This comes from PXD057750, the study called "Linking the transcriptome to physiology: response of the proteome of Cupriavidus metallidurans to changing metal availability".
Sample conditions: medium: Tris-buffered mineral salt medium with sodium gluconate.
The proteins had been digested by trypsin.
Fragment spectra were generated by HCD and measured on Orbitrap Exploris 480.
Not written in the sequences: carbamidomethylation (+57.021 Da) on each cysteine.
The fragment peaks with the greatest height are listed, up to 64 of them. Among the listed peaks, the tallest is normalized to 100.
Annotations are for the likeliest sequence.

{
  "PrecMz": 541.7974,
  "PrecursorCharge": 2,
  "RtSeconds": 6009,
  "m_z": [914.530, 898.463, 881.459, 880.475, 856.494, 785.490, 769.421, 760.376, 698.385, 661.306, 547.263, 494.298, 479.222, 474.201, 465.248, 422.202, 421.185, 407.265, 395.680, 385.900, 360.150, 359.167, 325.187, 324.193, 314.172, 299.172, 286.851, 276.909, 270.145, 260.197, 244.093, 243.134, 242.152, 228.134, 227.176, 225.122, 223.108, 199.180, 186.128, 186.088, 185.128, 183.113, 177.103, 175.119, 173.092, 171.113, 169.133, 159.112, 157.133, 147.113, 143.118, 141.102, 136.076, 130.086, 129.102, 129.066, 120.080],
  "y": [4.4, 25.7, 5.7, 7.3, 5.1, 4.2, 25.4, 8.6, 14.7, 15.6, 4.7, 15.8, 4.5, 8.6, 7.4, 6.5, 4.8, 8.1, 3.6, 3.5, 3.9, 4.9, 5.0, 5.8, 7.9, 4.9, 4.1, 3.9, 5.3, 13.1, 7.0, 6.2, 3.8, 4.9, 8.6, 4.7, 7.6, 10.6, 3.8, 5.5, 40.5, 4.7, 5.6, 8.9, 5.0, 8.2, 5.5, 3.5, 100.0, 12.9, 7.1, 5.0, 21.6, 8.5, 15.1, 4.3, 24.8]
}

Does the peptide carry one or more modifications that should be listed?
No, none.

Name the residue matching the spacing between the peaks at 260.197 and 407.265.
Gap of 147.068 observed, consistent with residue mass 147.068 for phenylalanine (F).

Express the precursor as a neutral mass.
The expression (m/z − 1.00728) × 2 evaluates to 1081.580 Da.

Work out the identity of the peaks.
147.11 -> y1 +K, 260.20 -> y2 +L, 407.27 -> y3 +F, 494.30 -> y4 +S, 698.39 -> y6 +GF, 769.42 -> y7 +A, 898.46 -> y8 +E, 185.13 -> b2 +AL, 314.17 -> b3 +E, 129.10 -> y1-H2O, 130.09 -> y1-NH3, 157.13 -> a2, 129.07 -> AG internal, 225.12 -> LE-H2O internal, 243.13 -> LE internal, 120.08 -> imm F

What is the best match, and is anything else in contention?
ALEAGFSFLK - almost certain

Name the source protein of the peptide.
2-dehydro-3-deoxy-phosphogluconate aldolase (eda, Q1LDZ6), residues 124 to 133.

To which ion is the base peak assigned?
The peak at m/z 157.133 belongs to a2, i.e. the first 2 residues (AL), charge 1+, minus CO.

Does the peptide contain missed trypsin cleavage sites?
Missed sites: 0.